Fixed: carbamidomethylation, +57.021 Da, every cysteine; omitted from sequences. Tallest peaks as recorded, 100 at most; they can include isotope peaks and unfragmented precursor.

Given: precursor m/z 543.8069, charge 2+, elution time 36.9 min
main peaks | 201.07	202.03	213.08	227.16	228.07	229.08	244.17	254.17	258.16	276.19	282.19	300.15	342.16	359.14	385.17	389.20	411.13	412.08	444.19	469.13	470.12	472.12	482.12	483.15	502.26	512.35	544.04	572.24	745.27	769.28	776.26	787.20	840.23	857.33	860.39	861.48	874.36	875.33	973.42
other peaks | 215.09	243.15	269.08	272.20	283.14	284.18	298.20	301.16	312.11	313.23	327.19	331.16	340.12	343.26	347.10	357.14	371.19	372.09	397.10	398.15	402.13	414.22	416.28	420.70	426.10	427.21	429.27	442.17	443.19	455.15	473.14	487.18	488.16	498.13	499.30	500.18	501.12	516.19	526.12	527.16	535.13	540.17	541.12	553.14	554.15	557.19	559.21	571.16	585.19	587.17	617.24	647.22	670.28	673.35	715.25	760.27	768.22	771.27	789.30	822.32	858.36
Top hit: LIDQDLLEK
ID confidence: near certain
PTMs: none
Formula: C48H83N11O17
Calculated mass: 1085.5968 Da
Error: +2.2 ppm
Intensity explained: 21%
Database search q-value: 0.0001
Source protein: Uncharacterized protein YpbG (ypbG, P50733)
Protein positions: 59-67
Fragment assignments: 227.16 (b2); 276.19 (y2); 342.16 (b3); 371.19 (y3-H2O); 389.20 (y3); 487.18 (y8++); 502.26 (y4); 585.19 (b5); 617.24 (y5); 745.27 (y6); 860.39 (y7); 861.48 (y7 M+1); 973.42 (y8)

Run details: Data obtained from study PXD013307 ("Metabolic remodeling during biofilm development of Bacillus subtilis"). Taxonomy: Bacillus subtilis subsp. subtilis NCIB 3610 = ATCC 6051 = DSM 10. The sample: strain: NCIB 3610; material: pellicle biofilm cells; time: 32 h. The protein sample was treated with trypsin for digestion. Fragmentation | HCD. The fragment scans are low resolution (about ±0.5 m/z).